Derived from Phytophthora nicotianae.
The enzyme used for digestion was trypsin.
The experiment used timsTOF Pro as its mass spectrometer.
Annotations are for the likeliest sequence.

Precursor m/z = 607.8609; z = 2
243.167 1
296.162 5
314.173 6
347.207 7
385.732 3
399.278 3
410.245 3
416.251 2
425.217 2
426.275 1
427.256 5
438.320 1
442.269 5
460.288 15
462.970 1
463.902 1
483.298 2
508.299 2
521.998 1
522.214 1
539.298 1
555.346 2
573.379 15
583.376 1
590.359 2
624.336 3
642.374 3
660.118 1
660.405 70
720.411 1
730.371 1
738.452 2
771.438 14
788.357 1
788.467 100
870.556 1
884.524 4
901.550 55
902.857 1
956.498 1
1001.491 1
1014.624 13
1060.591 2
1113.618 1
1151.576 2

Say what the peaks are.
y3 347.21
y4 460.29
y5 573.38
y6 660.41
y7 788.47
y8 901.55
y9 1014.62
b3 314.17
b4 427.26
y7-17 771.44
y7-18^2 385.73
y8-17 884.52
b3-18 296.16
b6-18 624.34
ALLQ internal 426.28
LLQS internal 442.27

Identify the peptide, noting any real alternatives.
EALLQSLITAR
How sure: 99%

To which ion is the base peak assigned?
Ion: y7. m/z: 788.467. Corresponds to the last 7 residues (QSLITAR), charge 1+.

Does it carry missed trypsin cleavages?
None were missed.